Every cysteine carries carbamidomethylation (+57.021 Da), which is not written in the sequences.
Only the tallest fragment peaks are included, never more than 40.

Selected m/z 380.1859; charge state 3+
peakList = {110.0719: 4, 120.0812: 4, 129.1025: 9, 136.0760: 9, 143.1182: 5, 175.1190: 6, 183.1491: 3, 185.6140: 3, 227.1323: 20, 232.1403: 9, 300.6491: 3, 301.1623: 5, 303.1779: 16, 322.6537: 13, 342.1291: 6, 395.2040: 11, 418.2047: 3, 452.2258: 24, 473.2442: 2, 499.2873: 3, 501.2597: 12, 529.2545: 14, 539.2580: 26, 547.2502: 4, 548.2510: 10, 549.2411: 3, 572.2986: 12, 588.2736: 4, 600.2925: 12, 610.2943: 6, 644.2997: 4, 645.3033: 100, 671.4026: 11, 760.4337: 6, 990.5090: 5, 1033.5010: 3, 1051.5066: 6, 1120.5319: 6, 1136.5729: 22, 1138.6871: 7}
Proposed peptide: SGRPMASGYGR
Conf.: 99%
PTMs: none
Formula: C46H75N17O15S
Theoretical neutral mass: 1137.5349 Da
Intensity explained: 37%
Taxon: Homo sapiens
Ion assignments: 136.08 is Imm-Y, 175.12 is y1, 232.14 is y2, 300.65 is b6^2, 301.16 is b3, 395.20 is y3, 452.23 is y4, 501.26 is a5, 529.25 is b5, 539.26 is y5, 572.30 is a6, 600.29 is b6, 610.29 is y6, 1033.50 is y10-H2O, 1051.51 is y10

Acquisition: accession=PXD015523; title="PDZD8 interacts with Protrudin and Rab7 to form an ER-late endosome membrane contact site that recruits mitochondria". Sample source (organism): Homo sapiens. Enzyme used for proteolysis: trypsin. Spectra from Q Exactive Plus. The peak lists were processed by MaxQuant, which moves fragments of known charge to their 1+ m/z.